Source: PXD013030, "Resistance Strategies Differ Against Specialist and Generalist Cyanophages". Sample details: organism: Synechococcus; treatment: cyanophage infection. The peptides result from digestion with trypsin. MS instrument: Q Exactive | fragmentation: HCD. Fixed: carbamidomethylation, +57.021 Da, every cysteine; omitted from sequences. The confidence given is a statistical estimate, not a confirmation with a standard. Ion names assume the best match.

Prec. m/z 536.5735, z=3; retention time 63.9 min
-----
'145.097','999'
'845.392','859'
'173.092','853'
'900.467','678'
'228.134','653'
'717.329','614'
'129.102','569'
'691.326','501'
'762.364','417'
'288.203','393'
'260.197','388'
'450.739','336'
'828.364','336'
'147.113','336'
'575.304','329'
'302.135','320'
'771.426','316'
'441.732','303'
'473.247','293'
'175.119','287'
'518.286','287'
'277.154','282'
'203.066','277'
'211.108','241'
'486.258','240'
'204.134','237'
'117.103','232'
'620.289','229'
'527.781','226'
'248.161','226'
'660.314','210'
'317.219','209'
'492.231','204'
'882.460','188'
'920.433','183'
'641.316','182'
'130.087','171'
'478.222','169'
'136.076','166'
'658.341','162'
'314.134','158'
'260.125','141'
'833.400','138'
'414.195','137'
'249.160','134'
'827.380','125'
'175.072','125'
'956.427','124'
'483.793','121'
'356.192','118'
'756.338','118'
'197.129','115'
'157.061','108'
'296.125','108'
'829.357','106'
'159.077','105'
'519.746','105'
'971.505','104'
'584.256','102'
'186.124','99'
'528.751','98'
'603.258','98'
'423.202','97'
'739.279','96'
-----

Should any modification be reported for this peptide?
No reportable modification.

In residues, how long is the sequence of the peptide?
Its length is 16 residues.

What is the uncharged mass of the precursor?
(m/z − 1.00728) × 3 = 1606.699 Da.

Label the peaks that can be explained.
147.113 -> y_1 +K | 248.161 -> y_2 +T | 492.231 -> y_4 +ED | 620.289 -> y_5 +Q | 691.326 -> y_6 +A | 762.364 -> y_7 +A | 833.400 -> y_8 +A | 920.433 -> y_9 +S | 203.066 -> b_2 +SD | 129.102 -> y_1-H2O | 130.087 -> y_1-NH3 | 173.092 -> y_3-H2O++ | 603.258 -> y_5-NH3 | 302.135 -> y_5-NH3++ | 175.072 -> a_2 | 260.125 -> TAS internal | 296.125 -> DTP-H2O internal | 314.134 -> DTP internal

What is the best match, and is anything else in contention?
SDTPDTASAAAQEDTK [almost certain, 99%]

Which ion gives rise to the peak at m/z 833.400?
It is y_8 at m/z 833.400: the last 8 residues (AAAQEDTK), charge 1+.